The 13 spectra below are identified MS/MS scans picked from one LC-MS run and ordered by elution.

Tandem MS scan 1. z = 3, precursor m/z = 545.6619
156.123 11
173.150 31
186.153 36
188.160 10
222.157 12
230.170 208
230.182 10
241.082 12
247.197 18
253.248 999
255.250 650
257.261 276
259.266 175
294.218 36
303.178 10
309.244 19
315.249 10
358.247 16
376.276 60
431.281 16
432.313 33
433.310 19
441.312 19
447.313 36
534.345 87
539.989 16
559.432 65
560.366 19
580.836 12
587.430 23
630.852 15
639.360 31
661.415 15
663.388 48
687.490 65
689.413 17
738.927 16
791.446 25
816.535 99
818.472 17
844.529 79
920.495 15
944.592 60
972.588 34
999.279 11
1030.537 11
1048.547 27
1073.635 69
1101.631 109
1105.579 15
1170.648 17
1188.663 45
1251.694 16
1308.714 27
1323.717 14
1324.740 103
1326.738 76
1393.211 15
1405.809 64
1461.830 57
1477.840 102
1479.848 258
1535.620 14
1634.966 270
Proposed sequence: (tmt)-K(tmt)QEQESAK(tmt) (confidence 99%)
Taxon: Pisum sativum
Interpreted peaks: 376.28: y1+, 447.31: y2+, 534.35: y3+, 663.39: y4+, 791.45: y5+, 920.50: y6+, 1048.55: y7+, 587.43: b1+, 294.22: b1++, 358.25: b2++, 844.53: b3+, 972.59: b4+, 1101.63: b5+, 1188.66: b6+, 1030.54: y7-H2O+, 1170.65: b6-H2O+, 559.43: a1+, 687.49: a2+, 816.54: a3+, 944.59: a4+, 1073.64: a5+, 539.99: prec-NH3+++, 1634.97: prec+, 230.17: intact tag

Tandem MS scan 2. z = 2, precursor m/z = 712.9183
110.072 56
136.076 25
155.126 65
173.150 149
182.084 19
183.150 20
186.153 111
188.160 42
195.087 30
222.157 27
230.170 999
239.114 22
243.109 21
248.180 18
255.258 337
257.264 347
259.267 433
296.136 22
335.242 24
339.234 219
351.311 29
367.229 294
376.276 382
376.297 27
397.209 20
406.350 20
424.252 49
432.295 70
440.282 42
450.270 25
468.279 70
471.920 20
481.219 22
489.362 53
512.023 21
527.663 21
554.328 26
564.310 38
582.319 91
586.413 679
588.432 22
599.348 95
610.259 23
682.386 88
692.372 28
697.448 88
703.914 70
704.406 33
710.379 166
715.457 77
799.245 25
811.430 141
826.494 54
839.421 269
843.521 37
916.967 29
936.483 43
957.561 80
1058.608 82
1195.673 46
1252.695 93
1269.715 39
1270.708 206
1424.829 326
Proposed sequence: (tmt)-HTNQEPIK(tmt) (confidence 99%)
Taxon: Pisum sativum
Interpreted peaks: 376.28: y1+, 489.36: y2+, 586.41: y3+, 715.46: y4+, 843.52: y5+, 957.56: y6+, 1058.61: y7+, 367.23: b1+, 468.28: b2+, 582.32: b3+, 710.38: b4+, 839.42: b5+, 936.48: b6+, 697.45: y4-H2O+, 826.49: y5-NH3+, 450.27: b2-H2O+, 564.31: b3-H2O+, 692.37: b4-H2O+, 339.23: a1+, 440.28: a2+, 554.33: a3+, 682.39: a4+, 811.43: a5+, 703.91: prec-H2O++, 704.41: prec-NH3++, 1424.83: prec+, 243.11: internal NQ, 110.07: imm H, 230.17: intact tag

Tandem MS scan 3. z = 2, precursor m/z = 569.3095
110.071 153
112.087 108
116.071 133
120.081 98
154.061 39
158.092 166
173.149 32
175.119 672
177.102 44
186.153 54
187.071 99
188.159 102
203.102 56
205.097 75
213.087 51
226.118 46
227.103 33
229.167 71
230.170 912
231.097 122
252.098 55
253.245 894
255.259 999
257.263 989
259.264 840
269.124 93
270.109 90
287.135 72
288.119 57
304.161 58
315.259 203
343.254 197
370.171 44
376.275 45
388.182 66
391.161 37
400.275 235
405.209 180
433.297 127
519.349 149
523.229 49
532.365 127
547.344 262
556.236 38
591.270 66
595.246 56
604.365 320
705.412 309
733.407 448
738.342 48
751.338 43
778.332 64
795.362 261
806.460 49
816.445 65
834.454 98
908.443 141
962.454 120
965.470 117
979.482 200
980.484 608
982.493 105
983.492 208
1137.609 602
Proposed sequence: (tmt)-LGFGETER (confidence 99%)
Taxon: Pisum sativum
Interpreted peaks: 175.12: y1+, 304.16: y2+, 405.21: y3+, 591.27: y5+, 738.34: y6+, 795.36: y7+, 343.25: b1+, 400.28: b2+, 547.34: b3+, 604.37: b4+, 733.41: b5+, 834.45: b6+, 158.09: y1-NH3+, 287.14: y2-NH3+, 388.18: y3-NH3+, 778.33: y7-NH3+, 816.45: b6-H2O+, 315.26: a1+, 519.35: a3+, 705.41: a5+, 806.46: a6+, 1137.61: prec+, 270.11: internal GET-H2O, 288.12: internal GET, 391.16: internal GFGE, 112.09: imm R-NH3, 120.08: imm F, 230.17: intact tag

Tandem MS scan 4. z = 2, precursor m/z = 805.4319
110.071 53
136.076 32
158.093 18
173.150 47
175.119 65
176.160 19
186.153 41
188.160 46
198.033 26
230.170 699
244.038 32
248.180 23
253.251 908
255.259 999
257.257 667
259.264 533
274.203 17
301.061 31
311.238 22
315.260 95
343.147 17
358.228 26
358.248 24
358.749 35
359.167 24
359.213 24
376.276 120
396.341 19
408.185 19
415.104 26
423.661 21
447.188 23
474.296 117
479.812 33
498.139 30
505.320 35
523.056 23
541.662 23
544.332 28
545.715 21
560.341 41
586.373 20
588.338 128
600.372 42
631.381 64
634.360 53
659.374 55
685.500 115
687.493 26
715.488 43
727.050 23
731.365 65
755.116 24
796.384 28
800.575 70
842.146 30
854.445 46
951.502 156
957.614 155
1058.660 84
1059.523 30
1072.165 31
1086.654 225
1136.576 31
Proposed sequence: (tmt)-IMNAPGYEEK(tmt) (confidence 90%)
Taxon: Pisum sativum
Interpreted peaks: 376.28: y1+, 505.32: y2+, 634.36: y3+, 854.45: y5+, 951.50: y6+, 1136.58: y8+, 474.30: b2+, 588.34: b3+, 659.37: b4+, 315.26: a1+, 560.34: a3+, 631.38: a4+, 136.08: imm Y, 230.17: intact tag

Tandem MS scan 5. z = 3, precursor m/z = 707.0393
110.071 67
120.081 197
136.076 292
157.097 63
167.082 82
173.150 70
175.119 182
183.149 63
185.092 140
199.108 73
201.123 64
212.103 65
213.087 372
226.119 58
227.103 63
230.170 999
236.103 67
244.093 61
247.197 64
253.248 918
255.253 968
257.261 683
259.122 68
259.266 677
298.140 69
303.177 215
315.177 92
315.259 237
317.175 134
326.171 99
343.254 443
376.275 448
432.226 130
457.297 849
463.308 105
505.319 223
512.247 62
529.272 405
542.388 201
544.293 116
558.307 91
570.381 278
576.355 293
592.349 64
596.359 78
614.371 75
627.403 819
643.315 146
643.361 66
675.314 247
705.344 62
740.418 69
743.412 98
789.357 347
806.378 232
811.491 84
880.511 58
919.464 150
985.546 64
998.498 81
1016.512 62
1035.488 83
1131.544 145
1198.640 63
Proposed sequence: (tmt)-IPSSEADSLNNWAEK(tmt) (confidence 90%)
Taxon: Pisum sativum
Interpreted peaks: 376.28: y1+, 505.32: y2+, 576.36: y3+, 343.25: b1+, 614.37: b4+, 743.41: b5+, 1016.51: b8+, 596.36: b4-H2O+, 998.50: b8-H2O+, 315.26: a1+, 230.17: intact tag
Probably mixed in: (tmt)-LNIGPSSSPDIYNPEAGR (3+), giving 175.12: y1+, 303.18: y3+, 457.30: b2+, 529.27: y5+, 570.38: b3+, 627.40: b4+, 643.32: y6+, 806.38: y7+, 811.49: b6+, 919.46: y8+, 985.55: b8+, 1131.54: y10+

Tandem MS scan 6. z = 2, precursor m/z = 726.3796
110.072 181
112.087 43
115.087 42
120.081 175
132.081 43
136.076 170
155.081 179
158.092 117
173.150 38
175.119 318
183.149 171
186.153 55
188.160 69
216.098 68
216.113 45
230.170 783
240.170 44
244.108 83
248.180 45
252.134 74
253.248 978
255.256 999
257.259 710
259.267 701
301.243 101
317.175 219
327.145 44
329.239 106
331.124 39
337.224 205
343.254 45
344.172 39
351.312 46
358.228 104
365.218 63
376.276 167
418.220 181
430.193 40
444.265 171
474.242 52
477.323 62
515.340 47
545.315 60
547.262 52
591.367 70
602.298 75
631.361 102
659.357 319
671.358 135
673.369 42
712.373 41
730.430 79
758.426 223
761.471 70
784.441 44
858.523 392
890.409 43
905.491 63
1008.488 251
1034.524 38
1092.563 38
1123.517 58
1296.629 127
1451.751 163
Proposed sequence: (tmt)-VDTNVFEGWR (confidence 99%)
Taxon: Pisum sativum
Interpreted peaks: 175.12: y1+, 418.22: y3+, 547.26: y4+, 1008.49: y8+, 1123.52: y9+, 329.24: b1+, 444.27: b2+, 545.32: b3+, 659.36: b4+, 758.43: b5+, 905.49: b6+, 158.09: y1-NH3+, 344.17: y2-NH3+, 890.41: y7-NH3+, 301.24: a1+, 631.36: a4+, 730.43: a5+, 1451.75: prec+, 331.12: internal DTN, 430.19: internal DTNV, 112.09: imm R-NH3, 120.08: imm F, 230.17: intact tag

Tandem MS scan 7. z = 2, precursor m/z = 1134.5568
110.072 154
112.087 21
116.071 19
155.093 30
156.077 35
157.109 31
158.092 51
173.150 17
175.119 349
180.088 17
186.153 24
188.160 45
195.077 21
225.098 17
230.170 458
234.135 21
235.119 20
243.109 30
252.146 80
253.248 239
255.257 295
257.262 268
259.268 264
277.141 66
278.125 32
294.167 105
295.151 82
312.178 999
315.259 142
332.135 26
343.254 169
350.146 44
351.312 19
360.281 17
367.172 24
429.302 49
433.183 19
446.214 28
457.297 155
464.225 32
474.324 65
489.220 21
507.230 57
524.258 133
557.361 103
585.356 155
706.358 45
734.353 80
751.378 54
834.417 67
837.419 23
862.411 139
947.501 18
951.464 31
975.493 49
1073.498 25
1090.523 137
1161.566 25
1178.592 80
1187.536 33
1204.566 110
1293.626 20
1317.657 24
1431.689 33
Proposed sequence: [+229.1629]-LNQC[+45.9877]QLDNINALEPDHR (confidence 90%)
Interpreted peaks: 175.12: y1+, 312.18: y2+, 524.26: y4+, 837.42: y7+, 951.46: y8+, 1178.59: y10+, 1293.63: y11+, 343.25: b1+, 457.30: b2+, 585.36: b3+, 734.35: b4+, 862.41: b5+, 975.49: b6+, 1090.52: b7+, 1204.57: b8+, 1317.66: b9+, 1431.69: b10+, 157.11: y1-H2O+, 158.09: y1-NH3+, 294.17: y2-H2O+, 295.15: y2-NH3+, 507.23: y4-NH3+, 1161.57: y10-NH3+, 1073.50: b7-NH3+, 1187.54: b8-NH3+, 315.26: a1+, 429.30: a2+, 557.36: a3+, 706.36: a4+, 834.42: a5+, 947.50: a6+, 243.11: internal NQ, 350.15: internal PDH, 110.07: imm H, 112.09: imm R-NH3, 230.17: intact tag

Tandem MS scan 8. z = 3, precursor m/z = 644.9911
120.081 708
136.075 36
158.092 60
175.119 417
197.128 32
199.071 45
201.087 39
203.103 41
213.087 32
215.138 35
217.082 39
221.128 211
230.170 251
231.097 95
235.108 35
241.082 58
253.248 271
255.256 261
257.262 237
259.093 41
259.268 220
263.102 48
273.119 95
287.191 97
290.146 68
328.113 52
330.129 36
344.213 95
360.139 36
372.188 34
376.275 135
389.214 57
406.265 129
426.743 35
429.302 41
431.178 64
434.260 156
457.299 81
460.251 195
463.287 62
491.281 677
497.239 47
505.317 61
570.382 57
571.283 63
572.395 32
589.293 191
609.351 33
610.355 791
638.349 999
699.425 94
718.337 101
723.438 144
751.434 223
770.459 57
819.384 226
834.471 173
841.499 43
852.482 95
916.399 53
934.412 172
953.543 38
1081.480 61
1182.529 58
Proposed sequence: (tmt)-GFGFITFDTEEAVDR (confidence 99%)
Taxon: Pisum sativum
Interpreted peaks: 175.12: y1+, 290.15: y2+, 389.21: y3+, 460.25: y4+, 589.29: y5+, 718.34: y6+, 819.38: y7+, 934.41: y8+, 1081.48: y9+, 1182.53: y10+, 287.19: b1+, 434.26: b2+, 491.28: b3+, 638.35: b4+, 751.43: b5+, 852.48: b6+, 158.09: y1-NH3+, 273.12: y2-NH3+, 372.19: y3-NH3+, 571.28: y5-H2O+, 916.40: y8-H2O+, 834.47: b6-H2O+, 406.27: a2+, 463.29: a3+, 610.36: a4+, 723.44: a5+, 197.13: internal IT-H2O, 199.07: internal DT-H2O, 201.09: internal EA, 203.10: internal TE-CO, 213.09: internal TE-H2O, 215.14: internal IT, 217.08: internal DT, 231.10: internal TE, 235.11: internal FD-CO, 241.08: internal EE-H2O, 259.09: internal EE, 263.10: internal FD, 330.13: internal EEA, 360.14: internal TEE, 431.18: internal TEEA, 120.08: imm F, 230.17: intact tag

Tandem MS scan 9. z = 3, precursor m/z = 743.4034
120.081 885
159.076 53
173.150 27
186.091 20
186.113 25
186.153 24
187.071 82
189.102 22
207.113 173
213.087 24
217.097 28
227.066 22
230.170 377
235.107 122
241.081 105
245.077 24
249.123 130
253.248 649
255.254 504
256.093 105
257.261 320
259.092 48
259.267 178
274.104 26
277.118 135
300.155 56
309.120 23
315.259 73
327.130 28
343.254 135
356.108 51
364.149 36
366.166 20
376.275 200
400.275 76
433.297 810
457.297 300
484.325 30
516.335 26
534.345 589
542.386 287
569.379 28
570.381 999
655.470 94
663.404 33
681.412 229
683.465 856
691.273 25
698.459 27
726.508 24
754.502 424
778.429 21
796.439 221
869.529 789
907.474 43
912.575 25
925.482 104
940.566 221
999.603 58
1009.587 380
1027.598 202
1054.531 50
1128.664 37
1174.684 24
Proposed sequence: (tmt)-LGGLLADASFEEDFTGK(tmt) (confidence 99%)
Taxon: Pisum sativum
Interpreted peaks: 376.28: y1+, 433.30: y2+, 534.35: y3+, 681.41: y4+, 796.44: y5+, 925.48: y6+, 1054.53: y7+, 343.25: b1+, 400.28: b2+, 457.30: b3+, 570.38: b4+, 683.47: b5+, 754.50: b6+, 869.53: b7+, 940.57: b8+, 1027.60: b9+, 516.34: y3-H2O+, 663.40: y4-H2O+, 778.43: y5-H2O+, 907.47: y6-H2O+, 1009.59: b9-H2O+, 315.26: a1+, 542.39: a4+, 655.47: a5+, 726.51: a6+, 912.58: a8+, 999.60: a9+, 159.08: internal AS, 187.07: internal AD, 207.11: internal SF-CO, 217.10: internal SF-H2O, 227.07: internal ED-H2O, 235.11: internal SF, 241.08: internal EE-H2O, 245.08: internal ED, 249.12: internal FT, 256.09: internal DAS-H2O, 259.09: internal EE, 274.10: internal DAS, 277.12: internal FE, 300.16: internal LAD, 364.15: internal SFE, 120.08: imm F, 230.17: intact tag

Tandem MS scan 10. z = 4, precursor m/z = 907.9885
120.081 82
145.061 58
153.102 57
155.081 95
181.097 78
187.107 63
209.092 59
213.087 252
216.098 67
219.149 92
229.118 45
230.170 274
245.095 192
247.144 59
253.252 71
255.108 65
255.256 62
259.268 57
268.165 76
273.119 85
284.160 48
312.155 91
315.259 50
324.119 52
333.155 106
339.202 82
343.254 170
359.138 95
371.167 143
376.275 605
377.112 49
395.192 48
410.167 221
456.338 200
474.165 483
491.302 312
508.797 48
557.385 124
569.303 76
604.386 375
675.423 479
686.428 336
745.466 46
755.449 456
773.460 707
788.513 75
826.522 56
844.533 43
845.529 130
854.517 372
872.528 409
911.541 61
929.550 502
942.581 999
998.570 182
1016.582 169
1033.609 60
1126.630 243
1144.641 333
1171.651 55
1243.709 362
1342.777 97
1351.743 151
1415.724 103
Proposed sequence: (tmt)-LITESVGSQVVGQFVEPDVPM(ox)NDPGLALDK(tmt) (confidence 99%)
Taxon: Pisum sativum
Interpreted peaks: 376.28: y1+, 491.30: y2+, 604.39: y3+, 675.42: y4+, 788.51: y5+, 845.53: y6+, 942.58: y7+, 1171.65: y9+, 343.25: b1+, 456.34: b2+, 557.39: b3+, 686.43: b4+, 773.46: b5+, 872.53: b6+, 929.55: b7+, 1016.58: b8+, 1144.64: b9+, 1243.71: b10+, 1342.78: b11+, 1351.74: y11-CH4SO+, 755.45: b5-H2O+, 854.52: b6-H2O+, 911.54: b7-H2O+, 998.57: b8-H2O+, 1126.63: b9-H2O+, 315.26: a1+, 745.47: a5+, 844.53: a6+, 145.06: internal GS, 155.08: internal PG, 187.11: internal SV, 213.09: internal PD, 216.10: internal SQ, 219.15: internal FV-CO, 229.12: internal VE, 245.10: internal PM(ox), 247.14: internal FV, 255.11: internal GSQ-H2O, 268.17: internal PGL, 273.12: internal GSQ, 312.16: internal PDV, 333.16: internal GQF, 339.20: internal PGLA, 359.14: internal PM(ox)N, 377.11: internal M(ox)ND, 474.17: internal PM(ox)ND, 120.08: imm F, 230.17: intact tag

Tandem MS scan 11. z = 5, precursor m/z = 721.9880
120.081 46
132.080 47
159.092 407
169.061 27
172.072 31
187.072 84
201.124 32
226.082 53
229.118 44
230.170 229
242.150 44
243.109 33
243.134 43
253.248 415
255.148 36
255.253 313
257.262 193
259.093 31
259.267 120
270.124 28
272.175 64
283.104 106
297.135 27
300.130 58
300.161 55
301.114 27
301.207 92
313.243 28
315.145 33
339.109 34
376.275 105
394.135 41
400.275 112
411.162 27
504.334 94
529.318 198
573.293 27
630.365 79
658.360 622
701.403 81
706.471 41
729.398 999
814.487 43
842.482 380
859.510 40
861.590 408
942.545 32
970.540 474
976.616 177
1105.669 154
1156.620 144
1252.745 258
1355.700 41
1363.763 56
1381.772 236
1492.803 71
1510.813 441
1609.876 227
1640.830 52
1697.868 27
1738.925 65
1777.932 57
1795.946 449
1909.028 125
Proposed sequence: (tmt)-AVEEAIQWLEGNQLGEVEEFEDK(tmt)QK(tmt) (confidence 99%)
Taxon: Pisum sativum
Interpreted peaks: 376.28: y1+, 504.33: y2+, 861.59: y3+, 976.62: y4+, 1105.67: y5+, 1381.77: y7+, 1510.81: y8+, 1609.88: y9+, 1738.93: y10+, 1795.95: y11+, 1909.03: y12+, 301.21: b1+, 400.28: b2+, 529.32: b3+, 658.36: b4+, 729.40: b5+, 842.48: b6+, 970.54: b7+, 1156.62: b8+, 1697.87: b13+, 1363.76: y7-H2O+, 1492.80: y8-H2O+, 1777.93: y11-H2O+, 630.37: a4+, 701.40: a5+, 814.49: a6+, 942.55: a7+, 169.06: internal EG-H2O, 172.07: internal GN, 187.07: internal EG, 201.12: internal VE-CO, 229.12: internal VE, 242.15: internal IQ, 243.11: internal NQ, 243.13: internal LE, 259.09: internal EE, 283.10: internal EGN-H2O, 300.13: internal GNQ, 301.11: internal EGN, 315.15: internal QW, 120.08: imm F, 159.09: imm W, 230.17: intact tag

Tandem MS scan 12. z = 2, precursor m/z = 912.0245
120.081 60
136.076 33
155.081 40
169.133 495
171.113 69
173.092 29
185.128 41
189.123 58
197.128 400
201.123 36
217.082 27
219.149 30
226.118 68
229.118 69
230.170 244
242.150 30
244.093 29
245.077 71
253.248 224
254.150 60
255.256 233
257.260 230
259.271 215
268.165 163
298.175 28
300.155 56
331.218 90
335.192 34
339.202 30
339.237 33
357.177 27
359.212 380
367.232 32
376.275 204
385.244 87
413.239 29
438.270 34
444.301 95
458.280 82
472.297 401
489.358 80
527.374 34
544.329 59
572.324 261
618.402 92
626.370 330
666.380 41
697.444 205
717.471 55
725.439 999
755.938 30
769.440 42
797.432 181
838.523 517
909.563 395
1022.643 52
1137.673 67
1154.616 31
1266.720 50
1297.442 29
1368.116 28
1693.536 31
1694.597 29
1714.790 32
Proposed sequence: (tmt)-ELPGVLALDEATPVAV (confidence 99%)
Taxon: Pisum sativum
Interpreted peaks: 189.12: y2+, 385.24: y4+, 359.21: b1+, 472.30: b2+, 626.37: b4+, 725.44: b5+, 838.52: b6+, 909.56: b7+, 1022.64: b8+, 1137.67: b9+, 1266.72: b10+, 171.11: y2-H2O+, 367.23: y4-H2O+, 331.22: a1+, 444.30: a2+, 697.44: a5+, 155.08: internal PG, 169.13: internal PV-CO, 173.09: internal AT, 185.13: internal LA, 197.13: internal PV, 201.12: internal LD-CO, 217.08: internal DE-CO, 229.12: internal LD, 245.08: internal DE, 254.15: internal PGV, 268.17: internal LPG, 298.18: internal TPV, 300.16: internal ALD, 413.24: internal LALD, 438.27: internal PGVLA, 230.17: intact tag

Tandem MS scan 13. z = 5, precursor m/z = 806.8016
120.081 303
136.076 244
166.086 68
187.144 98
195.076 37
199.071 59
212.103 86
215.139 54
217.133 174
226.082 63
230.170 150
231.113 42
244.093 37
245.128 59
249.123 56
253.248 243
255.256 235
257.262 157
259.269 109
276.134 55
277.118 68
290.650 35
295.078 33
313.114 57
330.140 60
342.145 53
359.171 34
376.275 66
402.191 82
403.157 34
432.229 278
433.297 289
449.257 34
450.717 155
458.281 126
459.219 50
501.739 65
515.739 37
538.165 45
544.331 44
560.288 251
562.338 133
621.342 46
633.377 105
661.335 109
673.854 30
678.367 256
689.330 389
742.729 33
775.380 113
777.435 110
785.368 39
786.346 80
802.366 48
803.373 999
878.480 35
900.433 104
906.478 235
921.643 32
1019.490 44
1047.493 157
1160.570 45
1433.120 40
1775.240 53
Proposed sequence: (tmt)-LDYGVELQDTVM(ox)M(ox)GADYYQTESEIASLLAEGK(tmt) (confidence 90%)
Interpreted peaks: 376.28: y1+, 433.30: y2+, 562.34: y3+, 633.38: y4+, 458.28: b2+, 621.34: b3+, 678.37: b4+, 777.44: b5+, 906.48: b6+, 544.33: y3-H2O+, 878.48: a6+, 244.09: internal GAD, 136.08: imm Y, 230.17: intact tag

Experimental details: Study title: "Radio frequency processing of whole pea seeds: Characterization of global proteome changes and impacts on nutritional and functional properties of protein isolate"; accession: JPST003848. The biological source of the sample is Lathyrus oleraceus subsp. oleraceus. The sample: material: seed protein isolate. Proteins were digested with trypsin. Measurements were performed with Q Exactive as the instrument.